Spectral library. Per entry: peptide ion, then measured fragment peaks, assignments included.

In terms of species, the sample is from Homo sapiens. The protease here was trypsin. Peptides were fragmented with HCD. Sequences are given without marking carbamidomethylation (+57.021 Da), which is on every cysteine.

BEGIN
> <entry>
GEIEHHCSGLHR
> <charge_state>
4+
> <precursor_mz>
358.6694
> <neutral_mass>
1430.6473
m/z (Th),INTENSITY %,Ion
101.072,6.5,
102.056,26.7,Imm-E
110.072,51.1,Imm-H
112.088,10.8,Imm-R-NH3
116.017,8.9,
120.081,25.5,
124.040,11.1,
127.087,11.3,
129.066,7.2,
129.103,41.9,
130.087,19.1,
133.044,10.6,Imm-C(cam)
141.066,32.1,
147.113,36.9,
155.118,6.6,
156.593,7.0,y2++
158.093,12.7,y1-NH3
159.077,29.9,a2
170.060,9.7,
175.120,100.0,y1
185.129,10.3,
187.072,11.9,b2
195.077,7.4,
197.129,17.6,
200.140,32.0,
213.087,9.5,
215.140,26.0,
221.104,6.9,
226.157,7.4,
240.135,11.3,int(SGL-H2O)
241.082,8.0,
243.135,9.4,
244.166,34.3,
249.099,10.8,
258.145,11.9,int(SGL)
267.110,12.1,
272.172,42.6,
312.180,16.3,y2
314.856,19.4,
324.204,9.3,
330.851,18.1,
335.162,7.2,y8+++
341.183,13.1,
342.214,9.1,
355.127,12.3,
361.183,14.3,
372.170,11.4,
404.219,8.3,
433.708,25.4,y7++
456.206,8.4,
472.216,6.5,
482.284,11.4,y4
490.226,33.4,
499.265,7.0,
501.245,9.0,
502.239,12.6,y8++
530.189,8.3,
542.310,8.2,
547.219,32.3,
557.749,7.4,y9-H2O++
569.317,17.8,y5
570.311,11.6,
729.347,18.6,y6
866.402,13.3,y7
END
Assignment confidence: very strong, 99%